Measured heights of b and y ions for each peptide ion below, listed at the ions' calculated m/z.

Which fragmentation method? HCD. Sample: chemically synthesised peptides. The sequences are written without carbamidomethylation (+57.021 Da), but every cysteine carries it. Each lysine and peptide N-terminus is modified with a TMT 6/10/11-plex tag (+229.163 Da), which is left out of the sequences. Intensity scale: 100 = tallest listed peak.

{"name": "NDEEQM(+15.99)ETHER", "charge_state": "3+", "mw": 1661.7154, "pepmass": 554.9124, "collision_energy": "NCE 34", "Mz": [175.1190,221.1139,271.6377,304.1616,336.1590,344.2131,409.6767,441.2205,459.2401,473.7060,538.2273,542.2681,588.2827,602.7486,671.3107,680.2878,717.3253,744.8091,818.3461,845.3839,946.4047,992.4193,1121.4618,1222.5095], "RelativeIntensity": [29,16,24,31,8,10,24,50,59,10,6,77,100,4,67,4,89,6,28,38,4,2,2,2], "label": ["y1","y3 2+","y4 2+","y2","y5 2+","b1","y6 2+","y3","b2","y7 2+","y8 2+","y4","b3","y9 2+","y5","b9 2+","b4","b10 2+","y6","b5","y7","b6","b7","b8"]}

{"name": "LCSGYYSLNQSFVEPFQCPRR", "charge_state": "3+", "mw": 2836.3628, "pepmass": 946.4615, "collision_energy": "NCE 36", "Mz": [175.1190,214.6400,294.6554,331.2201,343.2543,358.6847,428.2728,432.2189,480.7452,503.2849,545.2665,588.3035,590.3170,594.8008,647.3384,668.3350,716.3621,775.8802,810.4017,832.9017,863.4305,889.4438,932.9598,960.4832,973.4651,1014.4915,1060.4971,1089.5259,1124.5338,1168.0498,1173.5812,1188.5942,1248.0652,1287.6241,1332.1328,1335.6626,1415.6826,1422.6947,1502.7147,1550.7533,1649.7831,1877.8942], "RelativeIntensity": [55,4,4,7,42,5,11,3,100,19,9,7,13,8,37,10,4,5,97,8,5,9,8,50,74,7,73,15,8,10,43,11,25,32,16,6,7,10,6,4,4,3], "label": ["y1","y3 2+","y4 2+","y2","b1","y5 2+","y3","y6 2+","y7 2+","b2","y8 2+","y4","b3","y9 2+","b4","y10 2+","y5","y12 2+","b5","y13 2+","y6","y14 2+","y15 2+","y7","b6","y16 2+","b7","y8","y18 2+","y19 2+","b8","y9","y20 2+","b9","b20 2+","y10","b10","y11","b11","y12","b12","b14"]}

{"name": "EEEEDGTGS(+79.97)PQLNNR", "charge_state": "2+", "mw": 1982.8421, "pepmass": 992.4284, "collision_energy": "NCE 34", "Mz": [175.1190,289.1619,359.2128,403.2048,488.2554,516.2889,617.2980,644.3475,741.4002,746.3406,861.3676,918.3890,965.4200,1019.4366,1076.4581,1123.4891], "RelativeIntensity": [9,6,14,12,14,9,13,1,100,11,59,6,1,7,4,9], "label": ["y1","y2","b1","y3","b2","y4","b3","y5","y6","b4","b5","b6","y8","b7","b8","y10"]}

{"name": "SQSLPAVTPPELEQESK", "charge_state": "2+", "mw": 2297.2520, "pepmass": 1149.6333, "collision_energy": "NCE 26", "Mz": [317.2022,376.2757,445.2608,463.3078,532.2928,592.3503,643.3455,645.3769,720.4089,742.4297,813.4668,827.4485,849.4515,912.5352,962.5356,991.5358,1013.5829,1188.6310,1285.6837,1336.7310,1386.7314,1485.7998,1653.8896], "RelativeIntensity": [3,6,8,11,11,4,4,100,7,2,12,4,4,41,4,2,64,3,50,2,21,3,19], "label": ["b1","y1","b2","y2","b3","y3","y9 2+","b4","y4","b5","b6","y13 2+","y5","b7","y6","y16 2+","b8","y8","y9","b11","y10","y11","y13"]}

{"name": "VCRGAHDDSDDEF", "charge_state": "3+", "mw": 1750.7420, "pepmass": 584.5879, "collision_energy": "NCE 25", "Mz": [166.0863,295.1288,455.7476,513.2610,570.7745,614.2905,671.8040,729.3174,793.8387], "RelativeIntensity": [34,1,3,5,8,3,15,60,100], "label": ["y1","y2","b6 2+","b7 2+","b8 2+","b9 2+","b10 2+","b11 2+","b12 2+"]}

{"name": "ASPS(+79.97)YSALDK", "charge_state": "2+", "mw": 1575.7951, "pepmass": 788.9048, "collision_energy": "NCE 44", "Mz": [301.2073,376.2757,388.2393,485.2921,491.3027,604.3867,675.4238,762.4559,925.5192], "RelativeIntensity": [89,100,66,2,20,12,8,7,4], "label": ["b1","y1","b2","b3","y2","y3","y4","y5","y6"]}

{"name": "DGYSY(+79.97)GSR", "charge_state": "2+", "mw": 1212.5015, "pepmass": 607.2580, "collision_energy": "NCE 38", "Mz": [175.1190,262.1510,319.1725,345.1971,402.2186,562.2021,565.2819,649.2341,652.3140,812.2975,869.3189,895.3436,952.3651,1039.3971], "RelativeIntensity": [77,12,11,79,20,7,41,18,39,12,100,19,25,25], "label": ["y1","y2","y3","b1","b2","y4","b3","y5","b4","y6","y7","b5","b6","b7"]}

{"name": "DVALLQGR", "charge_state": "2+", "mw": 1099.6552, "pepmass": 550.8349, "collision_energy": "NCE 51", "Mz": [175.1190,232.1404,345.1971,360.1990,444.2656,473.2831,515.3027,586.3671,628.3867,657.4042,741.4708,756.4727], "RelativeIntensity": [28,10,57,7,60,6,100,2,27,5,2,12], "label": ["y1","y2","b1","y3","b2","y4","b3","y5","b4","y6","b5","y7"]}

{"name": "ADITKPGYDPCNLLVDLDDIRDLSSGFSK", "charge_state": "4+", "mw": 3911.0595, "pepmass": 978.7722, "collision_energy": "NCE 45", "Mz": [301.2073,376.2757,416.2343,463.3078,494.3156,529.3184,542.8420,571.3527,610.3762,613.3406,630.3660,652.8843,667.3976,669.8826,710.3978,727.3961,754.4297,784.9095,838.9396,841.4617,895.9610,898.9650,948.4992,952.5031,954.5458,987.6239,1069.5728,1118.6047,1247.1465,1338.7579,1419.7885,1453.7848], "RelativeIntensity": [20,36,100,19,29,24,2,7,7,5,27,10,14,55,88,9,15,2,6,30,18,3,5,3,15,13,14,3,3,12,6,4], "label": ["b1","y1","b2","y2","b5 2+","b3","b6 2+","b7 2+","y3","y9 2+","b4","b8 2+","y4","y10 2+","b9 2+","y11 2+","y5","y12 2+","b11 2+","y6","b12 2+","y14 2+","y15 2+","b13 2+","y7","b5","y8","y18 2+","y20 2+","y10","b9","y11"]}

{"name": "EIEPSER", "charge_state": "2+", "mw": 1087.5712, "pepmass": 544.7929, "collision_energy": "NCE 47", "Mz": [175.1190,304.1616,359.2128,391.1936,472.2969,488.2463,601.3395,617.2889,698.3922,730.3730,785.4243], "RelativeIntensity": [100,8,82,4,53,90,75,6,4,17,8], "label": ["y1","y2","b1","y3","b2","y4","b3","y5","b4","y6","b5"]}

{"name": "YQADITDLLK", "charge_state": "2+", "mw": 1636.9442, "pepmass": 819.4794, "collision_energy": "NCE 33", "Mz": [376.2757,393.2336,489.3598,521.2921,592.3292,602.4438,707.3562,717.4708,818.5185,820.4402,921.4879,931.6025,1036.5149,1046.6295,1117.6666,1149.5989,1245.7252,1262.6830], "RelativeIntensity": [66,43,28,41,19,75,100,15,34,26,12,43,84,19,24,36,22,28], "label": ["y1","b1","y2","b2","b3","y3","b4","y4","y5","b5","b6","y6","b7","y7","y8","b8","y9","b9"]}